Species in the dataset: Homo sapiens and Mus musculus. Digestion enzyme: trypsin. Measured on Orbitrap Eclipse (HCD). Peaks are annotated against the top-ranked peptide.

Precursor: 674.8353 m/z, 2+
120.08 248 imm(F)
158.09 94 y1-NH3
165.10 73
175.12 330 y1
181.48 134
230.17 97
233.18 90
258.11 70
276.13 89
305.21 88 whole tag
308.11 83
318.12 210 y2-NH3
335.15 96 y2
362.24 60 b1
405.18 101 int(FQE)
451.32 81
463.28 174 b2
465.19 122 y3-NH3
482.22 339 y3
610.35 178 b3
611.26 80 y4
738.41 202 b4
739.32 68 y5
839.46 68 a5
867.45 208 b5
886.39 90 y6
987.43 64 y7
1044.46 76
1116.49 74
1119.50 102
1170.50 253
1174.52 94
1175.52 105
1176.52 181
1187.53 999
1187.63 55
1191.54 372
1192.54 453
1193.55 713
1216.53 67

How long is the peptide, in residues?
8 residues in total.

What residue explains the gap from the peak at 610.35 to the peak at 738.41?
The separation is 128.06, consistent with glutamine (Q) at residue mass 128.06.

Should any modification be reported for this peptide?
Yes. Mods: a TMTpro tag on the N-terminus and carbamidomethylation on C7.

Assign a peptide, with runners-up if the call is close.
[+304.2071]-GTFQEFC[+57.0215]R (prob. 99%)

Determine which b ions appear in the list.
b1, b2, b3, b4 and b5.